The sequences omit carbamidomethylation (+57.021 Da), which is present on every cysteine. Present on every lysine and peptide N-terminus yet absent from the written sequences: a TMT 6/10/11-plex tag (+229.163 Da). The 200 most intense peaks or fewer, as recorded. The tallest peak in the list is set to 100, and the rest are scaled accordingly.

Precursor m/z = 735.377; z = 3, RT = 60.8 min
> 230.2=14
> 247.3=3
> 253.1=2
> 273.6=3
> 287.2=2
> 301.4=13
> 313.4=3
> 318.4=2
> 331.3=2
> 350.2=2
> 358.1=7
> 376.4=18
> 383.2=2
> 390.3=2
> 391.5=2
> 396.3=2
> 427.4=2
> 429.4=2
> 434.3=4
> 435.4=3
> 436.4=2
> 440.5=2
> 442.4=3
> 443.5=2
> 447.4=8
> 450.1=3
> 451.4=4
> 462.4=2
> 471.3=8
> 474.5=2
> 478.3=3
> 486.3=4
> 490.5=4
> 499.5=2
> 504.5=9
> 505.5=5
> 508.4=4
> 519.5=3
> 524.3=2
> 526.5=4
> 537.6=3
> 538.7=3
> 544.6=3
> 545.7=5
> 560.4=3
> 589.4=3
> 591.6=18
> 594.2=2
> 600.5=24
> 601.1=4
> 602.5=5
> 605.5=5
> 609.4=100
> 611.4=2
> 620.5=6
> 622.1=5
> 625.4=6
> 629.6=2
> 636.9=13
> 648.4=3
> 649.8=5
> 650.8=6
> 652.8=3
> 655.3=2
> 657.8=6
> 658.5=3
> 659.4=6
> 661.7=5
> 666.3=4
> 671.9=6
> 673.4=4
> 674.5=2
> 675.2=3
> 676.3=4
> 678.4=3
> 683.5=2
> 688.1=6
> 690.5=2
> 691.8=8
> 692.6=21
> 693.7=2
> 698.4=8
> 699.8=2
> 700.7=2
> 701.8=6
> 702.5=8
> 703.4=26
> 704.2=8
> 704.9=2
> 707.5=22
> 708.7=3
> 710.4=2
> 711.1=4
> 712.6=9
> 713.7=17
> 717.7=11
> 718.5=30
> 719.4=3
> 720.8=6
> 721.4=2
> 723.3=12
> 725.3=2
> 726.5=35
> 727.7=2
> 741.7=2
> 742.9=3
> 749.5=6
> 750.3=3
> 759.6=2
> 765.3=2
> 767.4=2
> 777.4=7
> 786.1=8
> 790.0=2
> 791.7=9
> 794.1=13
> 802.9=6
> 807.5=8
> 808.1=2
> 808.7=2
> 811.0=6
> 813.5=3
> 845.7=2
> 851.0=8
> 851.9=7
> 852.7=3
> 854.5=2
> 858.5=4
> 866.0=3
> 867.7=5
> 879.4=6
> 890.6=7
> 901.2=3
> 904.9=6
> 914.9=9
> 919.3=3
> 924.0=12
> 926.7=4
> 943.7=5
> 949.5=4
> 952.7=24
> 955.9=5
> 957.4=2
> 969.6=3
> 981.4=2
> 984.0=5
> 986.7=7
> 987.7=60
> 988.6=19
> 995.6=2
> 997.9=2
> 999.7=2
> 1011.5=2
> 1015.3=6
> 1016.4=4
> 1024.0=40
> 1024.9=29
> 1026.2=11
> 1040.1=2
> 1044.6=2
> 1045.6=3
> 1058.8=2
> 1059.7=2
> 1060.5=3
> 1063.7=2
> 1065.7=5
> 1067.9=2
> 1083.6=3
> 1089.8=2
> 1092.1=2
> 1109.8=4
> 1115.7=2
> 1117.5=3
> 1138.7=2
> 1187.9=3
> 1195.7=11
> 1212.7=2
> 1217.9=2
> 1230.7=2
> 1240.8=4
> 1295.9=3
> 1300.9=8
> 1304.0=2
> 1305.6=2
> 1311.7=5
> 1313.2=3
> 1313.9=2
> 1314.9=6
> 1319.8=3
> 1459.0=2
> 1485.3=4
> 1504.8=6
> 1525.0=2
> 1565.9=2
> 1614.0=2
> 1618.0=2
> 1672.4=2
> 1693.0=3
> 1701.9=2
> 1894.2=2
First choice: no peptide assigned
Observed mass: 2203.109 Da

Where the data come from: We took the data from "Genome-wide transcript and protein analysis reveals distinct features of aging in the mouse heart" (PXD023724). In terms of species, the sample is from Mus musculus. The sample: strain: Diversity Outbred; material: heart; mixed in run: 10 mice of ages 6, 12 and 18 months, both sexes. Digestion of the proteins employed trypsin. Note that the data were acquired on Orbitrap Fusion with CID fragmentation. The fragment scans are low resolution (about ±0.5 m/z).